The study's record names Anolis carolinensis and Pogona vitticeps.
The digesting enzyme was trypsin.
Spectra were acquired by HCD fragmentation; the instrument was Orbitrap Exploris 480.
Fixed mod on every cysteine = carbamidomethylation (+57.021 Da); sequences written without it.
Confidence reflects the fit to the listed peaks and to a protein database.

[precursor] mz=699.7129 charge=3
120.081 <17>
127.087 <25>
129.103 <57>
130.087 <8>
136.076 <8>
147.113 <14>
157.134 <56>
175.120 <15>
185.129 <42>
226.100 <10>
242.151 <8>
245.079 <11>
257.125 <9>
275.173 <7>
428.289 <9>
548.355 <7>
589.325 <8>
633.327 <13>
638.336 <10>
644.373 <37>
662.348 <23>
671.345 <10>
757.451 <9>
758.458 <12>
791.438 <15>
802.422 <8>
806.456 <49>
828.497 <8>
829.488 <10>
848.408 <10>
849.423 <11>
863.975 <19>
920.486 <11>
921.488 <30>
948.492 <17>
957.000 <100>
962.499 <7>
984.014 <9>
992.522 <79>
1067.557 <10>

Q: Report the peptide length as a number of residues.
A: Its length is 17 residues.

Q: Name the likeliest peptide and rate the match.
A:
* LAADDFRLKFENELFLR 0.99

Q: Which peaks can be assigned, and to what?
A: imm(F) at 120.08, a2 at 157.13, y1 at 175.12, b2 at 185.13, y4 at 548.36, b10 2+ at 589.33, y15 3+ at 638.34, y6 at 791.44, y12 2+ at 806.46, y13 2+ at 863.98, y7 at 920.49, y14 2+ at 921.49, y15-NH3 2+ at 948.49, y15 2+ at 957.00, y16-NH3 2+ at 984.01, y16 2+ at 992.52, y8 at 1067.56